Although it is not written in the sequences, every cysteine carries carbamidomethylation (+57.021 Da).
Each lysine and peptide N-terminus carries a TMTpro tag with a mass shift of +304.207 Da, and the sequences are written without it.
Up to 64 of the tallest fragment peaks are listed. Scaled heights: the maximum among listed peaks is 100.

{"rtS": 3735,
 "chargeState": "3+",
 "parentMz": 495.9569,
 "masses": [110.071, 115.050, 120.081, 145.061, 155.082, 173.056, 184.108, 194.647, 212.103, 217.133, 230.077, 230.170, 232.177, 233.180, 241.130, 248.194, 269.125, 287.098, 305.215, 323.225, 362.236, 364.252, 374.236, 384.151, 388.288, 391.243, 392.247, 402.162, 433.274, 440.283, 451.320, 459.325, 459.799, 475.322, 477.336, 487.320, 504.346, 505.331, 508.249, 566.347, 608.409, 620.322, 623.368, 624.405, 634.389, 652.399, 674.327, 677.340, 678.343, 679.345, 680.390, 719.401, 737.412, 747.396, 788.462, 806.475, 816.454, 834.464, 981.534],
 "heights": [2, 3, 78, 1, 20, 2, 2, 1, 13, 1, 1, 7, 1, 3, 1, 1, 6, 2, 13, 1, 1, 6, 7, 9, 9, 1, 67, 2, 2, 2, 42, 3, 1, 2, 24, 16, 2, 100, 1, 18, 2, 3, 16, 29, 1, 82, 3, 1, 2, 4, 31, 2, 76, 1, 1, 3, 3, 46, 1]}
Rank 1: SIFPGGGDK (99%)
Modified residues: only the fixed ones; Formula: C55[13C]14H110N12[15N]4O19; Theoretical neutral mass: 1484.8484 Da; Share of listed intensity explained: 91%; Bonds covered: 8 of 8; Protein match: Serine/threonine-protein kinase PAK 3 (Pak3, Q62829); Protein positions: 50-58; Measured neutral mass: 1484.849 Da; Order not fixed by the main ion series: none
Annotation:
b2: 505.331
b3: 652.399
imm. F: 120.081
y5: 737.412
b1: 392.247
y6: 834.464
y1: 451.320
y4: 680.390
a3: 624.405
a2: 477.336
int PG: 155.082
y2: 566.347
b2-H2O: 487.320
y3: 623.368
cleaved tag: 305.215
int PGG: 212.103
int PGGGD: 384.151
int PGGG: 269.125
a1: 364.252
int GG: 115.050
y6-H2O: 816.454
b5: 806.475
y5-H2O: 719.401
int GGGD: 287.098
int GD: 173.056
int GD-CO: 145.061
int GGD: 230.077
b3-H2O: 634.389
b5-H2O: 788.462
y7: 981.534

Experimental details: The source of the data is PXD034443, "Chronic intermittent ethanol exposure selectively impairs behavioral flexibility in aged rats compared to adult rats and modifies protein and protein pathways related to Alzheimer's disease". Sample organism: Rattus norvegicus. The sample: material: hippocampus; time: young adult (8 weeks old at start); tmt mix: ethanol gavage and water gavage rats; fraction: 11. The protein sample was treated with trypsin for digestion. Mass spectrometer: Q Exactive HF.